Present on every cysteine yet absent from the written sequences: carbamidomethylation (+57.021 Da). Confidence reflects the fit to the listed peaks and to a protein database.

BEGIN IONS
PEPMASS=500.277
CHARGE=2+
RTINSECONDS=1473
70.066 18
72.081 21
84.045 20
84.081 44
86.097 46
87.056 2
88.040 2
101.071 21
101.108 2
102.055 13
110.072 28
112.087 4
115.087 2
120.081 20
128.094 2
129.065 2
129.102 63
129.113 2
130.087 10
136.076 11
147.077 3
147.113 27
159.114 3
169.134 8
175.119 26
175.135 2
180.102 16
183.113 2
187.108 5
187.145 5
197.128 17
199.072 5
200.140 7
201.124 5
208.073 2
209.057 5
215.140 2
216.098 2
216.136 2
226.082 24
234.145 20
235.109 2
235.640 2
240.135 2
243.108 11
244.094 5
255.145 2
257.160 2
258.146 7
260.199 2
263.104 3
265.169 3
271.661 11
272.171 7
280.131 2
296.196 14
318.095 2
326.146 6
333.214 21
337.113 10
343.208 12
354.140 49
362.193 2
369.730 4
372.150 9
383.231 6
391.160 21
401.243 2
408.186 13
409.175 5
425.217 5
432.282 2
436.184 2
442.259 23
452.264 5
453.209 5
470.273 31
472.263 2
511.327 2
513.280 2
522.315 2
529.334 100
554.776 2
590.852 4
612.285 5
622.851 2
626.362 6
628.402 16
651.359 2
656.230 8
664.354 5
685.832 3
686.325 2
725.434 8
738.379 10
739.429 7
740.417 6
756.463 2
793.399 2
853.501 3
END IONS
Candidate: ENQVPVVSK
How sure: confident, 99%
Chemical formula: C43H74N12O15 | Theoretical neutral mass: 998.5397 Da | Share of listed intensity explained: 52% | Backbone bonds with an ion: 7 of 8 | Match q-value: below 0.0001 | Measured neutral mass: 998.539 Da | Residues whose order the peaks leave open: E1-N2
Fragment ions: 529.334 = y5, 129.102 = y1-18, 354.140 = b3-18, 84.081 = immonium K-17, 147.113 = y1, 226.082 = b2-18, 101.071 = immonium Q, 72.081 = immonium V, 333.214 = y3, 234.145 = y2, 84.045 = immonium E-18, 70.066 = immonium P, 628.402 = y6, 296.196 = VPV internal, 102.055 = a1, 130.087 = y1-17, 372.150 = b3, 739.429 = y7-17, 383.231 = PVVS internal, 453.209 = b4-18, 244.094 = b2, 369.730 = y7-18(2+), 265.169 = y5(2+), 511.327 = y5-18, 756.463 = y7, 87.056 = immonium N, 216.098 = a2, 432.282 = y4, 216.136 = y2-18, 101.108 = immonium K

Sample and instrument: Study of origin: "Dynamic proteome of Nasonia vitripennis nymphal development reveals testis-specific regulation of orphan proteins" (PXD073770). Derived from Nasonia vitripennis. Proteolysis was carried out with trypsin. The experiment used Q Exactive HF as its mass spectrometer.